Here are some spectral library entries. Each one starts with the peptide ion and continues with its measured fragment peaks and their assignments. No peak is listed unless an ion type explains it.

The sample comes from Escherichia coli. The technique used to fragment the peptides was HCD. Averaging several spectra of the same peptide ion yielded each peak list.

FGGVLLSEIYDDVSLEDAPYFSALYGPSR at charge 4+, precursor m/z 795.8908
[
• 233.129, 378 int. PY-CO
• 261.124, 337 int. PY
• 333.192, 154 a4
• 359.205, 247 y3
• 361.189, 145 b4
• 416.226, 952 y4
• 474.272, 178 b5
• 579.289, 1000 y5
• 587.355, 189 b6
• 629.317, 186 y11^2
• 692.374, 401 y6
• 763.408, 265 y7
• 803.432, 190 b8
• 850.443, 477 y8
• 916.513, 199 b9
• 997.513, 348 y9
• 1160.575, 150 y10
• 1257.629, 579 y11
• 1309.636, 262 b12
]
Chance of being right: 0.99